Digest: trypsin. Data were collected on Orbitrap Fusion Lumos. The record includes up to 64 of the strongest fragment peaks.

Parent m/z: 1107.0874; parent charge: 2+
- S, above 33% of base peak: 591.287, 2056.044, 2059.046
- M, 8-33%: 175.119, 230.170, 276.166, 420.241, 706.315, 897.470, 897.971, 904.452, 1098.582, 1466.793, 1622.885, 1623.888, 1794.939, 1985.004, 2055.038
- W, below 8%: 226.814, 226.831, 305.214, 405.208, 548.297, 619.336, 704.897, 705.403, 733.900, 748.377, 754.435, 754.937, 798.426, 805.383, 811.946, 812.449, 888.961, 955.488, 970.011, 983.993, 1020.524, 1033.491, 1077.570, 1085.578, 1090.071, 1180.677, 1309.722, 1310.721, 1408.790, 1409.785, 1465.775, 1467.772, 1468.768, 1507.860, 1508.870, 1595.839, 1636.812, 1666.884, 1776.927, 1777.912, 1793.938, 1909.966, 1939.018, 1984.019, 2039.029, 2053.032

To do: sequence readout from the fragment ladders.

The 2+ precursor ion, m/z 1107.0874, has neutral mass 2212.160 Da.

y ladder from the C-terminus, baseline water + proton = 19.018:
y1 175.119: +156.101 = R
y2 276.166: +101.047 = T
y3 405.208: +129.042 = E
y4 591.287: +186.079 = W
y5 706.315: +115.028 = D
y6 805.383: +99.068 = V
y7 904.452: +99.069 = V
y8 1033.491: +129.039 = E
y? 1793.938: +760.447 = a gap (residues unknown)
Remainder from the last y ion to MH+: 419.23 = D with the terminal +304.21

b ions in order from the N-terminus, measured from a proton (1.007):
b1 420.241: +419.234 = D with the terminal +304.21
b2 548.297: +128.056 = Q
b3 619.336: +71.039 = A
b4 748.377: +129.041 = E
b5 1180.677: +432.300 = K(+304.21)
b6 1309.722: +129.045 = E
b7 1408.790: +99.068 = V
b8 1507.860: +99.070 = V
b9 1622.885: +115.025 = D

The peptide comes out as [TMTpro]-DQAEK[TMTpro]EVVDWETR, calculated mass 2212.162 Da.

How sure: 99%
What each peak is: {"y1+": 175.119, "y2+": 276.166, "tag ion": 305.214, "y3+": 405.208, "b1+": 420.241, "b2+": 548.297, "y4+": 591.287, "b3+": 619.336, "b7++": 704.897, "b7++ isotope": 705.403, "y5+": 706.315, "b4+": 748.377, "b8++": 754.435, "b8++ isotope": 754.937, "y6+": 805.383, "b9++": 811.946, "b9++ isotope": 812.449, "y12-NH3++": 888.961, "y12++": 897.470, "y7+": 904.452, "y8+": 1033.491, "prec-NH3++": 1098.582, "b5+": 1180.677, "b6+": 1309.722, "b6+ isotope": 1310.721, "b7+": 1408.790, "b7+ isotope": 1409.785, "b8+": 1507.860, "b8+ isotope": 1508.870, "b9+": 1622.885, "b9+ isotope": 1623.888, "y12+": 1793.938}